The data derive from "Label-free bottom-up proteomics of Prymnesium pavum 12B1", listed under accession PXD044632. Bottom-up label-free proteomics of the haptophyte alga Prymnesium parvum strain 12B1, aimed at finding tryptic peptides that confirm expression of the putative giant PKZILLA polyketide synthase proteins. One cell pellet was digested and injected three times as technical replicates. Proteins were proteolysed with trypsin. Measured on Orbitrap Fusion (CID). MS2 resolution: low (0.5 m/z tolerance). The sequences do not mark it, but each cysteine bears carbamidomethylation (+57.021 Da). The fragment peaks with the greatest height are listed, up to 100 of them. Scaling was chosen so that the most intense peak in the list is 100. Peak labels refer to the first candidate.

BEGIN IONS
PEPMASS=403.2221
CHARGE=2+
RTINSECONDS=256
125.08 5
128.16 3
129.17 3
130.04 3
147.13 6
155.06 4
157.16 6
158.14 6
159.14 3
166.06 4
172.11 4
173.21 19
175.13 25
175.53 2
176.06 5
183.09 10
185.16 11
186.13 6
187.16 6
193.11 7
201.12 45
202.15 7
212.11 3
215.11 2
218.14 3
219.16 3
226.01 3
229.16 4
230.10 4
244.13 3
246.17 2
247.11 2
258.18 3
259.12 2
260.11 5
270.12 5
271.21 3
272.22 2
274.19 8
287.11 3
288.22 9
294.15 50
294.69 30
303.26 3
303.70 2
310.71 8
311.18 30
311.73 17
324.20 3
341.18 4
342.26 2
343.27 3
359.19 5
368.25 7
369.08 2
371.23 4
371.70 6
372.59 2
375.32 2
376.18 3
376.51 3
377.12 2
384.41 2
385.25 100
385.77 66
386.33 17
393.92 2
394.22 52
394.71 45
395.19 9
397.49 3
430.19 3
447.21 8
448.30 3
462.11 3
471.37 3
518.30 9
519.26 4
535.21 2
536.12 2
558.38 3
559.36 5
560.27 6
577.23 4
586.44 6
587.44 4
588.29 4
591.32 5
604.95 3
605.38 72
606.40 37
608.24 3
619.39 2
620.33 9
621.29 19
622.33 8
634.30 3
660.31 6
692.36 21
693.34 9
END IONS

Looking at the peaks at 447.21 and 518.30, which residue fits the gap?
The residue mass of alanine (A) is 71.04, which matches the gap of 71.09.

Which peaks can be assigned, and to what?
147.13: y1, 218.14: y2, 376.18: y4, 447.21: y5, 518.30: y6, 605.38: y7, 692.36: y8, 201.12: b2, 288.22: b3, 183.09: b2-H2O, 270.12: b3-H2O, 341.18: b4-H2O, 173.21: a2, 394.22: precursor-H2O++, 448.30: y5 isotope, 519.26: y6 isotope, 606.40: y7 isotope, 693.34: y8 isotope

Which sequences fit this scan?
LSSAASAAK
Reliability: 0.99

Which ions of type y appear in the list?
y1, y2, y4, y5, y6, y7 and y8.